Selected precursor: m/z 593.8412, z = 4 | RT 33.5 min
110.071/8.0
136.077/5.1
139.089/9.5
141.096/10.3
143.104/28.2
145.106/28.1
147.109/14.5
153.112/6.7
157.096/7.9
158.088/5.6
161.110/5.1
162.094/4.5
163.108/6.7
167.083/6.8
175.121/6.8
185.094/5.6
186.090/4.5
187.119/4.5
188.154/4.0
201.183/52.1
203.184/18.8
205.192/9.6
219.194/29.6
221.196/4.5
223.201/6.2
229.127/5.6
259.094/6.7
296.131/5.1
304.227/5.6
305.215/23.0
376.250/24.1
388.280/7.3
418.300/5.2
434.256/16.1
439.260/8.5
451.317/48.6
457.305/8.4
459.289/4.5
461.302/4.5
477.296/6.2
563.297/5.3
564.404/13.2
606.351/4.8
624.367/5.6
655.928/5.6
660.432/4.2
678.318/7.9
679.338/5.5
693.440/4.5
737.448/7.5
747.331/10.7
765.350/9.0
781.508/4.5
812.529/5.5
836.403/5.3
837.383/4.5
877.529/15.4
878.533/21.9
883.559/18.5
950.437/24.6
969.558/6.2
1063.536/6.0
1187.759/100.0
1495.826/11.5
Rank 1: (itraq8)-EEDSANLK(itraq8)PSELK(itraq8)
Estimated confidence: 0.99
Next best: none
Calculated mass: 2371.3363 Da; Mass error: -0.2 ppm; Explained intensity: 26%; Bond coverage: 11 of 12
Fragment annotation: 305.215 whole tag, 434.256 b1, 439.260 y5^2+, 451.317 y1, 563.297 b2, 564.404 y2, 660.432 int(NLK(itraq8)), 678.318 b3, 693.440 y3, 765.350 b4, 836.403 b5, 877.529 y5, 950.437 b6, 1063.536 b7, 1495.826 b8

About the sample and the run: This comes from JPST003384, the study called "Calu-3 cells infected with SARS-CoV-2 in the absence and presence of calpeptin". Sample from Homo sapiens. Conditions of this sample: strain: Calu-3; material: cells. Peptides were produced with trypsin as the protease. Spectra were acquired on TripleTOF 5600.